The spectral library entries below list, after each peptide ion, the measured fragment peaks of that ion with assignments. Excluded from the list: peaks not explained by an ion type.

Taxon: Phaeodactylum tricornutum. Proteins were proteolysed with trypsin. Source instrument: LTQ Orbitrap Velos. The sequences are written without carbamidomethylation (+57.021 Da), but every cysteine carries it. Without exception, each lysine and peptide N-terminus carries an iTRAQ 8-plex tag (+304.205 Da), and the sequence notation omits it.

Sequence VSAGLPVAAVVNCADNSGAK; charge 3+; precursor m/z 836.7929
169.133	66	int(PV-CO)
197.128	70	int(PV)
268.165	275	int(GLP)
275.080	84	int(NC)
305.210	156	cleaved tag
339.203	110	int(AGLP)
346.117	36	int(NCA)
347.101	43	int(CAD)
404.278	170	b1
451.316	247	y1
461.145	52	int(NCAD)
522.350	85	y2
562.345	61	b3
579.373	289	y3
619.369	193	b4
666.407	205	y4
732.451	999	b5
763.427	51	y5-NH3
780.447	186	y5
878.448	59	y6-NH3
895.477	247	y6
928.573	241	b7
966.512	251	y7
999.609	252	b8
1070.646	451	b9
1126.538	127	y8
1169.714	241	b10
1223.556	97	y9-NH3
1240.586	328	y9
1268.790	73	b11
1339.650	153	y10
Assignment confidence: 99%

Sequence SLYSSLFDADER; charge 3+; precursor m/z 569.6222
136.076	908	immonium Y
175.119	227	y1
304.161	612	y2
305.210	150	cleaved tag
392.244	263	b1
419.186	65	y3
477.331	105	a2
487.316	184	b2-H2O
490.226	337	y4
505.326	712	b2
605.252	485	y5
640.398	55	a3
668.390	224	b3
737.410	154	b4-H2O
752.320	999	y6
755.418	74	b4
824.442	358	b5-H2O
842.451	231	b5
865.406	143	y7
937.529	63	b6-H2O
952.439	171	y8
1039.466	163	y9
Assignment confidence: 99%

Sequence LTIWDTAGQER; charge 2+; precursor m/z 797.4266
112.087	118	immonium R-NH3
158.092	155	y1-NH3
159.092	195	immonium W
175.119	897	y1
287.133	87	y2-NH3
390.300	133	a1
418.294	578	b1
472.217	92	y4-NH3
489.242	79	y4
501.330	202	b2-H2O
519.342	212	b2
614.413	76	b3-H2O
632.426	160	b3
661.326	999	y6
776.352	217	y7
962.430	418	y8
1075.513	254	y9
1176.562	541	y10
Assignment confidence: 99%